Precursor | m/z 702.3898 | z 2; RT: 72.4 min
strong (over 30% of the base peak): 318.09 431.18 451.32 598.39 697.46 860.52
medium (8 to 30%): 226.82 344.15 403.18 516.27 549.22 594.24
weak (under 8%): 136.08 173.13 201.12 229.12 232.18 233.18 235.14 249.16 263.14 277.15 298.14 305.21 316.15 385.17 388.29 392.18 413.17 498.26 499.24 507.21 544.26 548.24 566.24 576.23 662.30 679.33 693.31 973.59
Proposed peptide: ISDDLYVFK[TMTpro], probability 0.99
Elemental formula: C60[13C]7H103N11[15N]2O19; Precursor mass error: -1.3 ppm; Cleavages seen: 7 of 8; Measured neutral mass: 1402.765 Da
Fragment annotation:
  136.08 imm(Y)
  173.13 a2
  201.12 b2
  229.12 int. DL
  235.14 int. YV-CO
  249.16 int. LY-CO
  263.14 int. YV
  277.15 int. LY
  298.14 b3-H2O
  305.21 whole tag
  316.15 b3
  318.09 int. SDD
  344.15 int. DDL
  392.18 int. DLY
  403.18 a4
  413.17 b4-H2O
  431.18 b4
  451.32 y1
  507.21 int. DDLY
  516.27 a5
  544.26 b5
  598.39 y2
  697.46 y3
  860.52 y4
  973.59 y5

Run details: Protease used: trypsin. Spectrometer: Orbitrap Fusion Lumos.